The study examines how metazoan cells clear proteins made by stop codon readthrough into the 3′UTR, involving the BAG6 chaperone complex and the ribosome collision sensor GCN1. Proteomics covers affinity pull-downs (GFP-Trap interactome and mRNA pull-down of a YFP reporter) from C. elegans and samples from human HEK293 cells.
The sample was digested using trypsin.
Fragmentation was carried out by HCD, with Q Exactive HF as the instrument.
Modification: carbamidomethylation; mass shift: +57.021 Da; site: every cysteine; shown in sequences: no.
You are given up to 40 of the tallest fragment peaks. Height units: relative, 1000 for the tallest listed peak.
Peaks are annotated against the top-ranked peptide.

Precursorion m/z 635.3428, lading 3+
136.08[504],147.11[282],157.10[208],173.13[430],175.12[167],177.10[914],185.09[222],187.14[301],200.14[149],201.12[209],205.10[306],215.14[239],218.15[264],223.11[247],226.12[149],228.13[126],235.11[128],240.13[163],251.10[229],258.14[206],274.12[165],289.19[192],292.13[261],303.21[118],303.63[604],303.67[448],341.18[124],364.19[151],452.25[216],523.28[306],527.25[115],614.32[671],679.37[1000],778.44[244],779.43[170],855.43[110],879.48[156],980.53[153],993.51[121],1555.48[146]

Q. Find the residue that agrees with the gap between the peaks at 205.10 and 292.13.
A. The interval measures 87.03 and matches serine (S), residue mass 87.03.

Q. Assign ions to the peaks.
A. 136.08 imm. Y, 147.11 y1, 157.10 internal-GV, 177.10 a2, 200.14 y2-H2O, 201.12 y2-NH3, 205.10 b2, 218.15 y2, 223.11 internal-SY-CO, 228.13 internal-GVA, 235.11 internal-FS, 240.13 internal-VTG-H2O, 251.10 internal-SY, 258.14 internal-VTG, 274.12 b3-H2O, 289.19 y3, 292.13 b3, 364.19 internal-SYL, 452.25 y4, 523.28 y5, 679.37 y7, 778.44 y8, 879.48 y9, 980.53 y10

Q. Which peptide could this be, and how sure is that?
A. GFSYLVTGVTTVGVAYAAK (prob. 99%)

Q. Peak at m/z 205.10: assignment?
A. The peak at m/z 205.10 is assigned to b2, which represents the first 2 residues (GF), charge 1+.